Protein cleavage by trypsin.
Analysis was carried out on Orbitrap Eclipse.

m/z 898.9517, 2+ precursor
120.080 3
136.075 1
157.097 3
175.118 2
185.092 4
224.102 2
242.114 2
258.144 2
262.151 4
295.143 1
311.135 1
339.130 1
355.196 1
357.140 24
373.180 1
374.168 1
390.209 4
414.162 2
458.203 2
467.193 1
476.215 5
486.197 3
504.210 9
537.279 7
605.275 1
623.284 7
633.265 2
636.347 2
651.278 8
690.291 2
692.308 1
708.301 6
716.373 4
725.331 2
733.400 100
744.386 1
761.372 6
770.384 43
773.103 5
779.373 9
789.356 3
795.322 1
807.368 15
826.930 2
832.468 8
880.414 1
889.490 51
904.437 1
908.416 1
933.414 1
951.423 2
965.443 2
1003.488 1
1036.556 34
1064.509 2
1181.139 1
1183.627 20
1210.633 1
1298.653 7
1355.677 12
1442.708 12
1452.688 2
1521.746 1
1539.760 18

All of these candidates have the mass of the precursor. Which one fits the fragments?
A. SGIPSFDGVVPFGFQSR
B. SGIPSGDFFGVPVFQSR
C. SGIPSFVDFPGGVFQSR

B
Number of matched b and y ions: 12 for A, 21 for B and 12 for C.

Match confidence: 99%
Identified fragments: 175.12 y(1); 262.15 y(2); 390.21 y(3); 537.28 y(4); 636.35 y(5); 733.40 y(6); 832.47 y(7); 889.49 y(8); 1036.56 y(9); 1183.63 y(10); 1298.65 y(11); 1355.68 y(12); 1442.71 y(13); 1539.76 y(14); 770.38 y(14)(2+); 826.93 y(15)(2+); 258.14 b(3); 355.20 b(4); 908.42 b(9); 965.44 b(10); 1064.51 b(11); 373.18 y(3)-NH3; 716.37 y(6)-NH3; 1521.75 y(14)-H2O; 761.37 y(14)-H2O(2+); 157.10 int GV; 185.09 int PS; 224.10 int PSG-H2O; 242.11 int PSG; 295.14 int FF; 357.14 int PSGD; 467.19 int GDFF; 504.21 int PSGDF; 651.28 int PSGDFF; 120.08 immonium F